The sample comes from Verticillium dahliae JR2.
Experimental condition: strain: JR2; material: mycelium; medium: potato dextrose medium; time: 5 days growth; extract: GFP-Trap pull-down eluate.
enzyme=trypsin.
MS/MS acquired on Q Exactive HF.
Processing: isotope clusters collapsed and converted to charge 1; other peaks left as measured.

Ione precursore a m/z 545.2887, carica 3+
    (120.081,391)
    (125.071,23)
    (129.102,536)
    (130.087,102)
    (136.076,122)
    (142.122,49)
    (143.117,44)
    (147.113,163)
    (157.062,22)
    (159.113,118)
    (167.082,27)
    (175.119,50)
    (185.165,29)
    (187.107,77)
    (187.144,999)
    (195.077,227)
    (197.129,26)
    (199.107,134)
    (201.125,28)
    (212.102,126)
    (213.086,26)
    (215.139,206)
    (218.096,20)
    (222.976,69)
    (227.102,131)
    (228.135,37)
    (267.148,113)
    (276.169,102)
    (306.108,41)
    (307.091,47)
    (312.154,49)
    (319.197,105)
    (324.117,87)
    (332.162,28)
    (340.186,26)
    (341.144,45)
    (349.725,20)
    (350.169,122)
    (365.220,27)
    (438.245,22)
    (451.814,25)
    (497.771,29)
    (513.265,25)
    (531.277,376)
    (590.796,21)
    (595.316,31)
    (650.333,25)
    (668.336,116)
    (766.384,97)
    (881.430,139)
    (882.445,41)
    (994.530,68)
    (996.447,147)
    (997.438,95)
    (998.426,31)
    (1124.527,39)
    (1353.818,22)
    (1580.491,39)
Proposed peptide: NPELSVINVHPDTAK
Probability: 99%
Modified residues: none
Theoretical neutral mass: 1632.8471 Da
Mass error: -1.8 ppm
Matched intensity: 34%
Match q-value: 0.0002
Organism: Verticillium dahliae
Order not shown by the fragments: N1-P2, L4-V6, I7-V9, P11-D12, T13-A14
What each peak is:
147.113  y1
319.197  y3
531.277  y5
668.336  y6
994.530  y9
497.771  y9^2+
212.102  b2
341.144  b3
129.102  y1-H2O
130.087  y1-NH3
201.125  y2-NH3
513.265  y5-H2O
195.077  b2-NH3
324.117  b3-NH3
340.186  int(PEL)